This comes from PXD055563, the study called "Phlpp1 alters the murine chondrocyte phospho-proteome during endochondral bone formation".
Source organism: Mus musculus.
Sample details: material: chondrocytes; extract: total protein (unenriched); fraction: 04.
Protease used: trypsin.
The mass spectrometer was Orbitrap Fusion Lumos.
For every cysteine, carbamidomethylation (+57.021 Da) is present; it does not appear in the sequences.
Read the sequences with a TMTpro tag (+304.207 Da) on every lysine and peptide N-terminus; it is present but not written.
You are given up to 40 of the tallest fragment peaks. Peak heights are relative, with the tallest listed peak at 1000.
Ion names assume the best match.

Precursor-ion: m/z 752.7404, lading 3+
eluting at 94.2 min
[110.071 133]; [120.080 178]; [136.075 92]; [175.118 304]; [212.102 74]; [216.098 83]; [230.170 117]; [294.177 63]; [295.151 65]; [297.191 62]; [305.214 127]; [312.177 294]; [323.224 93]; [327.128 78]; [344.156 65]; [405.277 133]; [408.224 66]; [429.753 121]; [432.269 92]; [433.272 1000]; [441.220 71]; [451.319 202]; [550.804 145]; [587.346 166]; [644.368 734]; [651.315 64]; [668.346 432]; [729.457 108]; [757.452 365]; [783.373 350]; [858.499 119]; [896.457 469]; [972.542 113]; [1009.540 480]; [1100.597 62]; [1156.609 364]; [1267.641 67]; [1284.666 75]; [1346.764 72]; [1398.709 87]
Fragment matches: 110.07 imm(H), 120.08 imm(F), 175.12 y1, 212.10 int PGG, 216.10 int TN, 295.15 y2-NH3, 305.21 tag ion, 312.18 y2, 344.16 int TNQ, 405.28 a1, 433.27 b1, 441.22 y3, 587.35 b3, 644.37 b4, 651.32 y5-NH3, 668.35 y5, 729.46 a5, 757.45 b5, 783.37 y6, 858.50 b6, 896.46 y7, 972.54 b7, 1009.54 y8, 1100.60 b8, 1156.61 y9, 1267.64 y10-NH3, 1284.67 y10, 1398.71 y11
Best candidate: QPGGITNQFLLDNLEHR (0.99)
Chemical formula: C93[13C]7H159N27[15N]2O30 | Calculated mass: 2255.1983 Da | Error: +0.5 ppm | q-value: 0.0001 | Neutral mass: 2255.199 Da | Order not shown by the fragments: P2-G3, N13-L14